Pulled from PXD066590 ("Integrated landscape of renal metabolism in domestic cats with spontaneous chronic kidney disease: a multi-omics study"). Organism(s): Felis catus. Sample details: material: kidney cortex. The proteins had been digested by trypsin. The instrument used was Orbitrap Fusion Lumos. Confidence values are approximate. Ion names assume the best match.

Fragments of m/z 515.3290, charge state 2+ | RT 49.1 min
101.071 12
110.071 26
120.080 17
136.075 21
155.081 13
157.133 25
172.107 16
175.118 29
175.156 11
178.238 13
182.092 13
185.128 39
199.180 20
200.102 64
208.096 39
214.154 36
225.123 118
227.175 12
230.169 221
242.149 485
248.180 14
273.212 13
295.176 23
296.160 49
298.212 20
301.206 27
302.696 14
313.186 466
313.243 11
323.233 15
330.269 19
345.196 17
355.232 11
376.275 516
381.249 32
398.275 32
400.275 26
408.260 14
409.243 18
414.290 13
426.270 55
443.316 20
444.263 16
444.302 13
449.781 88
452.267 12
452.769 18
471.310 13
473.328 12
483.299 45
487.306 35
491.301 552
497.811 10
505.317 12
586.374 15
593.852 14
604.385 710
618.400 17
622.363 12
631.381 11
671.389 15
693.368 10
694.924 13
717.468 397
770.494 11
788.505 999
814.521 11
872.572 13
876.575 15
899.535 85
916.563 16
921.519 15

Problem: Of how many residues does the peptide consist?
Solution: Residues: 7.

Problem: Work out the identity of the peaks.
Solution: 376.275: y1, 491.301: y2, 604.385: y3, 717.468: y4, 788.505: y5, 916.563: y6, 242.149: b2, 313.186: b3, 426.270: b4, 586.374: y3-H2O, 770.494: y5-H2O, 899.535: y6-NH3, 449.781: y6-H2O^2, 225.123: b2-NH3, 295.176: b3-H2O, 296.160: b3-NH3, 408.260: b4-H2O, 409.243: b4-NH3, 214.154: a2, 398.275: a4, 157.133: internal AL-CO, 172.107: internal QA-CO, 185.128: internal AL, 199.180: internal LL-CO, 200.102: internal QA, 227.175: internal LL, 298.212: internal ALL, 101.071: Imm-Q, 230.169: whole tag

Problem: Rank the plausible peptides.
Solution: IQALLDK[+229.1629] (near certain, 99%)

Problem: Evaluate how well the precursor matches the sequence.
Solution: The calculated m/z comes out at 515.3289, for an error of +0.2 ppm.

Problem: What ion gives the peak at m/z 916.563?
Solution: mz=916.563; ion=y6; description=the last 6 residues (QALLDK), charge 1+

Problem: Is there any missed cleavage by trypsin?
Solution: None.

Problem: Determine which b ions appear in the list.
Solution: b2, b3 and b4.